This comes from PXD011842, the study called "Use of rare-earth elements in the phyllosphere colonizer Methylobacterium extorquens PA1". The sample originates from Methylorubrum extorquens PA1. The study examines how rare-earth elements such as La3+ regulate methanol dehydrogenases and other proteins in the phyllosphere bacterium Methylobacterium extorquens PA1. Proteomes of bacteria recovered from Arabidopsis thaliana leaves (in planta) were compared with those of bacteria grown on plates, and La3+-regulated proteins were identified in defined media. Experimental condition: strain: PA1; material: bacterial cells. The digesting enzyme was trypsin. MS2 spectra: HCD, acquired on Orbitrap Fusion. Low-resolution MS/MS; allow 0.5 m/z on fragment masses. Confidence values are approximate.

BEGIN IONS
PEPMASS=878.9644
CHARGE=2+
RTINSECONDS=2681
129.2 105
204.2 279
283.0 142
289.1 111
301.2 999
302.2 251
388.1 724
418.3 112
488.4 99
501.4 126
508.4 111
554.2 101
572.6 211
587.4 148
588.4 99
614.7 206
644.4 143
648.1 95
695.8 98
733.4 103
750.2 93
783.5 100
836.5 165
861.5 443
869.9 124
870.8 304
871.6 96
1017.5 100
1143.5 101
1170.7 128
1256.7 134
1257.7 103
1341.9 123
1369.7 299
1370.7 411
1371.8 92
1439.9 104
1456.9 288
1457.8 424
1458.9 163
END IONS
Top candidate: RTMVVGPNC[Carbamidomethyl]AGIISPGK
Probability: 99%
Lower-ranked matches: n/a
Modifications: carbamidomethylation on C9
Elemental formula: C74H129N23O22S2
Calculated monoisotopic mass: 1755.9124 Da
Explained intensity: 51%
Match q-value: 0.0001
Measured neutral mass: 1755.914 Da
Residues whose order the peaks leave open: R1-V4, P7-C9, A10-G11, G16-K17
Explained peaks: y2+ +GK 204.2 | y3+ +P 301.2 | y4+ +S 388.1 | y5+ +I 501.4 | y12+ 1170.7 | b4+ 488.4 | b5+ +V 587.4 | b6+ +G 644.4 | b9++ +PNC[Carbamidomethyl] 508.4 | b11+ +AG 1143.5 | b11++ 572.6 | b12+ +I 1256.7 | b13+ +I 1369.7 | b14+ +S 1456.9 | a1+ or y1-H2O+ 129.2 | precursor-H2O++ 869.9 | b12+ 13C 1257.7